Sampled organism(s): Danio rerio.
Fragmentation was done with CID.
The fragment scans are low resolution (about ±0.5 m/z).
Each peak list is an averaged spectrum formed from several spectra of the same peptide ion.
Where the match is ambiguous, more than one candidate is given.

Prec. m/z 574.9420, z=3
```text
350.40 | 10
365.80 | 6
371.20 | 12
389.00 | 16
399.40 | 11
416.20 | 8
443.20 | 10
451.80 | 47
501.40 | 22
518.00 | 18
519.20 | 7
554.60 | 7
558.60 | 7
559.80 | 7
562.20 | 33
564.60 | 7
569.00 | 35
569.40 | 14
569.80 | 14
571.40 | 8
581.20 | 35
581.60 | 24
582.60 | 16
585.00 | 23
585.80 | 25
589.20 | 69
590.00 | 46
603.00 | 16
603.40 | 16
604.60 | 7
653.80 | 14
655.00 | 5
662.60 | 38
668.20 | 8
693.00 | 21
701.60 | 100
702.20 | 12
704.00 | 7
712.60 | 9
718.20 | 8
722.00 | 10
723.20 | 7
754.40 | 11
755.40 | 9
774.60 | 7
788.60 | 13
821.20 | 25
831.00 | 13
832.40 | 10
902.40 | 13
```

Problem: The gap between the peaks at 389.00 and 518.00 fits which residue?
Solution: Between the peaks lies a gap of 129.00, matching glutamate (E), for which the residue mass is 129.04.

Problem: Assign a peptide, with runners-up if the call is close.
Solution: VDAIYC[+57.0215]VAGGQAEGNAK [0.99]

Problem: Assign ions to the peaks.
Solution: 589.20 (y6) | 451.80 (y10++) | 662.60 (y13++) | 581.20 (y12++) | 569.00 (precursor-H2O+++) | 562.20 (b5) | 821.20 (b7) | 501.40 (y11++) | 518.00 (y5) | 603.40 (b12++) | 389.00 (y4) | 902.40 (y10) | 788.60 (b16++) | 722.00 (b6) | 416.20 (y9++) | 704.00 (b6-H2O) | 558.60 (b11-H2O++)